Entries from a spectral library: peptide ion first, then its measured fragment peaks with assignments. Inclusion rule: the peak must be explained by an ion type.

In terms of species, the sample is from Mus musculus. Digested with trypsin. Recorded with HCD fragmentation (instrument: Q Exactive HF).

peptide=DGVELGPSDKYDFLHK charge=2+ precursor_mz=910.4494
{1536.708, 2348} = b14
{1423.609, 1595} = b13
{1419.708, 2850} = y12
{1401.699, 1208} = y12-18
{1306.643, 10000} = y11
{1288.652, 1093} = y11-18
{1276.582, 2073} = b12
{1249.621, 7254} = y10
{1231.623, 1314} = y10-18
{1161.537, 1824} = b11
{950.497, 1284} = y7
{901.943, 3373} = prec-17^2
{901.449, 1871} = prec-18^2
{710.373, 1664} = y12^2
{653.820, 2477} = y11^2
{625.309, 1487} = y10^2
{571.273, 1223} = b6
{544.319, 2690} = y4
{543.277, 1733} = a6
{514.252, 1704} = b5
{401.166, 6408} = b4
{398.219, 1012} = int FLH
{397.256, 1464} = y3
{284.170, 5258} = y2
{272.123, 5096} = b3
{266.160, 3710} = y2-18
{244.128, 2910} = a3
{157.096, 948} = int GV
{147.112, 2133} = y1
{130.086, 1438} = y1-17
{129.102, 4308} = y1-18
How sure: confident, 99%

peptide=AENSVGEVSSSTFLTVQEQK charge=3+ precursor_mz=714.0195
{1354.684, 1058} = y12
{1267.644, 802} = y11
{1180.607, 842} = y10
{1130.501, 793} = b12-18
{992.540, 3235} = y8
{845.473, 6401} = y7
{786.367, 1005} = b8
{769.345, 719} = b8-17
{732.389, 10000} = y6
{687.287, 875} = b7
{670.275, 692} = b7-17
{669.289, 732} = b7-18
{631.342, 3677} = y5
{532.273, 3132} = y4
{515.246, 2458} = y4-17
{514.264, 1138} = y4-18
{501.228, 872} = b5
{483.219, 2006} = b5-18
{404.215, 2380} = y3
{402.161, 1178} = b4
{387.193, 946} = y3-17
{386.206, 2705} = y3-18
{384.148, 1539} = b4-18
{373.172, 702} = int SVGE
{315.130, 1041} = b3
{301.152, 735} = int NSV
{286.140, 1115} = int VGE
{283.140, 740} = int NSV-18
{275.171, 1139} = y2
{258.145, 2356} = y2-17
{258.109, 1128} = int QE
{257.161, 706} = y2-18
{240.098, 915} = int QE-18
{215.139, 867} = int LT
{201.123, 790} = int TV
{201.087, 2549} = b2
{187.144, 787} = int LT-28
{187.072, 1020} = int GE
{173.129, 776} = int TV-28
{173.092, 2190} = a2
{147.113, 1807} = y1
How sure: confident, 99%

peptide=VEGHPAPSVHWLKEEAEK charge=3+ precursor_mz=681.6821
{1452.738, 893} = y12
{1169.585, 2045} = y9
{1032.535, 4141} = y8
{1011.493, 1185} = b10
{874.438, 2537} = b9
{856.434, 977} = b9-18
{846.459, 3923} = y7
{810.922, 10000} = y14^2
{775.390, 884} = b14-18^2
{762.393, 1274} = y13^2
{733.376, 2423} = y6
{726.876, 6240} = y12^2
{605.276, 881} = y5
{589.310, 1084} = int PAPSVH
{585.300, 1816} = y9^2
{506.253, 1947} = b10^2
{476.236, 880} = y4
{423.199, 5806} = b4
{395.204, 8311} = a4
{347.193, 1283} = y3
{324.132, 1036} = int EGH
{258.144, 1548} = a3
{229.118, 936} = b2
{201.123, 1252} = a2
{195.089, 2717} = int GH
{169.097, 1865} = int PA
{167.093, 3013} = int GH-28
{159.092, 1201} = imm W
{147.113, 3342} = y1
{141.102, 1152} = int PA-28
How sure: confident, 99%